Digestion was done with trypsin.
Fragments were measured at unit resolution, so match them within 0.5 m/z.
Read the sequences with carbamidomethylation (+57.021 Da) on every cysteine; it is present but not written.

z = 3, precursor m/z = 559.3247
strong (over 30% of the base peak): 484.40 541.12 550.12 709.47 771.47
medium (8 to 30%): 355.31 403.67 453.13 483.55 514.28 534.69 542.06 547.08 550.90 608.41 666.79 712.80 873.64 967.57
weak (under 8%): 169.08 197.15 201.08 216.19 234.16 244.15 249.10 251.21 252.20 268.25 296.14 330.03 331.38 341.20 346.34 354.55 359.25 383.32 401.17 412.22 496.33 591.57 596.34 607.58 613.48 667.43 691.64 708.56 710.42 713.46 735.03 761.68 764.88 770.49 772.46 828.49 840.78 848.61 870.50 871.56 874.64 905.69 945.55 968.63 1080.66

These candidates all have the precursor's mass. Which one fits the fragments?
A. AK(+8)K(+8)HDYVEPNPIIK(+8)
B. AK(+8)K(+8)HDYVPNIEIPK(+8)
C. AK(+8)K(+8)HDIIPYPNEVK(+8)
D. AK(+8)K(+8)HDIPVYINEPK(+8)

Pick D, AK(+8)K(+8)HDIPVYINEPK(+8). Matched b and y ions stand at 7 for A, 10 for B, 14 for C and 20 for D.

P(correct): 0.99
Marked peaks: 484.40 (y8(2+)), 709.47 (b6), 541.12 (y9(2+)), 771.47 (y6), 453.13 (b8(2+)), 712.80 (b12(2+)), 355.31 (b6(2+)), 967.57 (y8), 534.69 (b9(2+)), 608.41 (y5), 403.67 (b7(2+)), 666.79 (y11(2+)), 735.03 (y12(2+)), 596.34 (b5), 772.46 (y6+i), 710.42 (b6+i), 252.20 (y2), 870.50 (y7), 968.63 (y8+i), 591.57 (b10(2+)), 761.68 (b13(2+)), 905.69 (b8), 871.56 (y7+i), 1080.66 (y9), 234.16 (y2-H2O)